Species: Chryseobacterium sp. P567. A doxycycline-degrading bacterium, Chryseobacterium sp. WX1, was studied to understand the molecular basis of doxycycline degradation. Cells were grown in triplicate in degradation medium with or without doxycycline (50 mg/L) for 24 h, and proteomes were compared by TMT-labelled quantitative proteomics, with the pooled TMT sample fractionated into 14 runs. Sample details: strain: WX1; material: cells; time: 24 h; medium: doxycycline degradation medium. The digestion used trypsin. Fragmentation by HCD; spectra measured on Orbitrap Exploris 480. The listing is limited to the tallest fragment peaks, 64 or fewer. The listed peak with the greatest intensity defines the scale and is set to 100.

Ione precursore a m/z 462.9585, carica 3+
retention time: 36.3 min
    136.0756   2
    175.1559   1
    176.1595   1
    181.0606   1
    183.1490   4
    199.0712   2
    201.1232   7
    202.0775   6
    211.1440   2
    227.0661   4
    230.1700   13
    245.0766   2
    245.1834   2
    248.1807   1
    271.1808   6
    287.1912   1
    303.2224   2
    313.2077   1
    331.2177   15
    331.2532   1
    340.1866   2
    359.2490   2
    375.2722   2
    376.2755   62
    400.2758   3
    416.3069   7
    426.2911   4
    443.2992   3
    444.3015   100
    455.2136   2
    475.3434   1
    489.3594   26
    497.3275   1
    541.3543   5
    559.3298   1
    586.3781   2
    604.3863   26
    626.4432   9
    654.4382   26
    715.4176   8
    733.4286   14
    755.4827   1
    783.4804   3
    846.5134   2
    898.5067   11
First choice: (+229.16)-TLPLEDLK(+229.16) (confident)
Modified residues: a TMT 6/10/11-plex tag on the N-terminus and a TMT 6/10/11-plex tag on K8; Chemical formula: C58[13C]8H113N11[15N]2O18; Share of listed intensity explained: 89%; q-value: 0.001; Precursor neutral mass: 1385.854 Da
Assignments: 183.1490 (internal-LP-CO), 211.1440 (internal-LP), 227.0661 (internal-ED-H2O), 230.1700 (cleaved tag), 245.0766 (internal-ED), 245.1834 (y2(2+)), 303.2224 (a1), 331.2177 (b1), 340.1866 (internal-PLE), 359.2490 (y1-NH3), 376.2755 (y1), 416.3069 (a2), 426.2911 (b2-H2O), 444.3015 (b2), 455.2136 (internal-PLED), 489.3594 (y2), 541.3543 (b3), 586.3781 (y3-H2O), 604.3863 (y3), 626.4432 (a4), 654.4382 (b4), 715.4176 (y4-H2O), 733.4286 (y4), 755.4827 (a5), 783.4804 (b5), 846.5134 (y5), 898.5067 (b6)